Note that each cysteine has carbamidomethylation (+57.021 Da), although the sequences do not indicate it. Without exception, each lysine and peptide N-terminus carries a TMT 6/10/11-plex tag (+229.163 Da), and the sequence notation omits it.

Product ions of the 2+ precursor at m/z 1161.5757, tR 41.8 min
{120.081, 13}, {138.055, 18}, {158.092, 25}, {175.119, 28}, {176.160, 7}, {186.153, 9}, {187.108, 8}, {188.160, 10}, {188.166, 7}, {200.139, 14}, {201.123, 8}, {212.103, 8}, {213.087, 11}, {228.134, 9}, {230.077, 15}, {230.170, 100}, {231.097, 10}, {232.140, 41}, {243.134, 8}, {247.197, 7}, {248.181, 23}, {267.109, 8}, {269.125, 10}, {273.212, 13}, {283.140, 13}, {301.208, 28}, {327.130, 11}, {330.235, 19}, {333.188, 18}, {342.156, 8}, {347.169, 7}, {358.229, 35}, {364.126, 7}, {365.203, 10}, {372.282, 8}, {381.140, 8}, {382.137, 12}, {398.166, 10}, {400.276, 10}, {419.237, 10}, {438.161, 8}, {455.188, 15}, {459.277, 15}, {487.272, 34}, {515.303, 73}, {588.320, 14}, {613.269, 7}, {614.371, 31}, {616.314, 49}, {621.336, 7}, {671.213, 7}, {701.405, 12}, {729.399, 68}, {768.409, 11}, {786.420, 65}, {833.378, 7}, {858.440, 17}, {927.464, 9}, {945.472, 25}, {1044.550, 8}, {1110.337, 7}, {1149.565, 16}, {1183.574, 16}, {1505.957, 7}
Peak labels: y1 (175.119), y3 (333.188), y12 (1149.565), b1 (358.229), b2 (487.272), b3 (616.314), b4 (729.399), b5 (858.440), b6 (945.472), b7 (1044.550), y1-NH3 (158.092), b6-H2O (927.464), a1 (330.235), a2 (459.277), a3 (588.320), a4 (701.405), internal-AGV (228.134), imm(F) (120.081), whole tag (230.170)
Interpretation: QEELESVEAGVQGGAFEGTR (0.99)
Elemental formula: C95[13C]4H157N26[15N]O37
Calculated monoisotopic mass: 2321.1338 Da
Precursor error: +1.3 ppm
Bond coverage: 10 of 19
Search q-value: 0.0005
Neutral mass: 2321.137 Da

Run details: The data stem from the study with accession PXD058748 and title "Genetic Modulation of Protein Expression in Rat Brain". Taxonomy: Rattus norvegicus. Sample conditions: material: whole brain. The peptides result from digestion with trypsin. Tandem mass spectra were obtained on Orbitrap Fusion by means of HCD fragmentation.